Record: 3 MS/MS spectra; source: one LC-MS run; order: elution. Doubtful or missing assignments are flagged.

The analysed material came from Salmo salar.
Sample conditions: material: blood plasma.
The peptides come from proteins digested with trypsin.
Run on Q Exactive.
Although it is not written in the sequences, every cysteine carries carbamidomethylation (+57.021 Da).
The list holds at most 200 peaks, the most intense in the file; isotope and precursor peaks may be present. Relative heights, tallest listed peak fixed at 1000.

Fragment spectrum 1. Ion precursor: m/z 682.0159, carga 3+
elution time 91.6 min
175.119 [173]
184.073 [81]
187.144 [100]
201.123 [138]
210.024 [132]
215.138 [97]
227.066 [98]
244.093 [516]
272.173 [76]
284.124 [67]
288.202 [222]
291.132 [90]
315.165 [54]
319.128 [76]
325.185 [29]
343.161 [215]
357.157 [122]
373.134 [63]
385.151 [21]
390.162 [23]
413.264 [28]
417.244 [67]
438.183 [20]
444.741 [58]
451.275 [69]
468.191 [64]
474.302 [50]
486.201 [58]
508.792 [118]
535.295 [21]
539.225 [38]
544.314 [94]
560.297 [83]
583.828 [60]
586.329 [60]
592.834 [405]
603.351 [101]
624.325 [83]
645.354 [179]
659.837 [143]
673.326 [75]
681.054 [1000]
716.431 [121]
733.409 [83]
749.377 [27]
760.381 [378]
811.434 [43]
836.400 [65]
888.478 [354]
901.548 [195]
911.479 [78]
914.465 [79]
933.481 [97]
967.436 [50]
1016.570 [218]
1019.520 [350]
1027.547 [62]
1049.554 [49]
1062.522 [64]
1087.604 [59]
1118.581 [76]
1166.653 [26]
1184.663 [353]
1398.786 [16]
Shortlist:
* DQECLTIPAN(+0.98)GKIESVLR (99%)
Peak assignments: 244.093 b2, 592.834 y11++, 1184.663 y11, 288.202 y2, 1016.570 y9, 901.548 y8, 175.119 y1, 716.431 y6, 508.792 y9++, 603.351 y5, 187.144 internal LT-CO, 227.066 b2-NH3, 215.138 internal LT, 544.314 y10++, 451.275 y8++, 284.124 internal PAN(+0.98), 373.134 b3, 583.828 y11-H2O++, 1087.604 y10, 474.302 y4, 1166.653 y11-H2O, 535.295 y10-H2O++, 1398.786 y13

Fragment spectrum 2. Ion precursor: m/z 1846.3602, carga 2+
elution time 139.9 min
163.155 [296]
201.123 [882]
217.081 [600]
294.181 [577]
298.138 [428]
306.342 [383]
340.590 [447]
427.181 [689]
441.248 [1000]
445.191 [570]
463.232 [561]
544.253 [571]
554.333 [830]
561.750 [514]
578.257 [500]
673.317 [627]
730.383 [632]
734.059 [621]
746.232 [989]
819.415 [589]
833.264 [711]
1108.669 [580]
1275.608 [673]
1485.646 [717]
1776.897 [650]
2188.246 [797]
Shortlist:
* DISEVFPGIPDHLDAAVVCPAPDCEEDSVIFFK with an M+3 precursor (60%)
Peak assignments: 441.248 y3, 746.232 internal PDCEED, 201.123 a2, 554.333 y4, 1485.646 y12, 427.181 b4-H2O, 1776.897 b17, 673.317 b6-H2O, 217.081 internal SE, 294.181 y2, 544.253 b5, 445.191 b4, 463.232 internal IPDH, 578.257 internal PDHLD, 298.138 b3-H2O

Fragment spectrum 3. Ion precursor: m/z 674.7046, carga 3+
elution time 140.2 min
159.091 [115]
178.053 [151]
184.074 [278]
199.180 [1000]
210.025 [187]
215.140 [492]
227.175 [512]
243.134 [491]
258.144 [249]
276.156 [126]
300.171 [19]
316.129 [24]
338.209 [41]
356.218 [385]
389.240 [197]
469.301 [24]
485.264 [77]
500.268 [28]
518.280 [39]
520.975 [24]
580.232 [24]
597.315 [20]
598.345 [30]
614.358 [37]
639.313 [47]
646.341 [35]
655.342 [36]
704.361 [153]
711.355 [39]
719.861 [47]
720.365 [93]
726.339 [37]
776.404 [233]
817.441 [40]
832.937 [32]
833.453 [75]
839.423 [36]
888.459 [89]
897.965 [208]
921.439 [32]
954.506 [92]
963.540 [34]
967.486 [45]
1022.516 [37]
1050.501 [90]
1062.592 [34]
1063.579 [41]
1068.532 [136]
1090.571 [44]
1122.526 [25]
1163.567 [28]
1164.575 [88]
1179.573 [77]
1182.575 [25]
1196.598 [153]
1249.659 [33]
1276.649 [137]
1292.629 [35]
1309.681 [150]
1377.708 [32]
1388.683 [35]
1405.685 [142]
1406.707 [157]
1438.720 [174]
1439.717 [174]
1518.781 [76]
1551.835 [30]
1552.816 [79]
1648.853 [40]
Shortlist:
* IEIEIKINHEGEVNRAR with an M+2 precursor (45%)
Peak assignments: 215.140 a2, 243.134 b2, 356.218 b3, 1276.649 y11-H2O, 1050.501 y9-NH3, 1164.575 y10-H2O 13C, 485.264 b4, 338.209 b3-H2O, 832.937 y14++, 598.345 b5, 1163.567 y10-H2O